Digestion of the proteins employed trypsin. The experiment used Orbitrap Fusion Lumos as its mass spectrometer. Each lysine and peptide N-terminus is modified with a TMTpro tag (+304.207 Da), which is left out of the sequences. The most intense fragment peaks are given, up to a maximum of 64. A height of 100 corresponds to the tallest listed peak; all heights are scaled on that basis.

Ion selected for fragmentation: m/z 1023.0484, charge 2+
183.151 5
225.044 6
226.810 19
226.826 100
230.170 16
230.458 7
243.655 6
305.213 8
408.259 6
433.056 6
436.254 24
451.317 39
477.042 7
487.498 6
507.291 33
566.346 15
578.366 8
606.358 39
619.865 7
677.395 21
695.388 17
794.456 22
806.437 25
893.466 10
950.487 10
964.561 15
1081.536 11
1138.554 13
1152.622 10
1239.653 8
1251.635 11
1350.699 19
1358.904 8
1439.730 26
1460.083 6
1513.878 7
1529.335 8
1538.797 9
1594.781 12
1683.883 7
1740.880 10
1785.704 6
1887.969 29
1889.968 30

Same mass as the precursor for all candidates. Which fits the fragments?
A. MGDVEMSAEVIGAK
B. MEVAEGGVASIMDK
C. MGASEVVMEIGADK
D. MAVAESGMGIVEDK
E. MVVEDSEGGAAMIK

D. The matched b and y ions number 3 for A, 4 for B, 4 for C, 21 for D and 3 for E.

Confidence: near certain, 99%
Fragment matches: 451.317 y1 +K, 566.346 y2 +D, 695.388 y3 +E, 794.456 y4 +V, 964.561 y6 +GI, 1152.622 y8 +GM, 1239.653 y9 +S, 1439.730 y11 +AE, 1538.797 y12 +V, 436.254 b1 +M, 507.291 b2 +A, 606.358 b3 +V, 677.395 b4 +A, 806.437 b5 +E, 893.466 b6 +S, 950.487 b7 +G, 1081.536 b8 +M, 1138.554 b9 +G, 1251.635 b10 +I, 1350.699 b11 +V, 1594.781 b13 +ED, 408.259 a1, 578.366 a3, 305.213 cleaved tag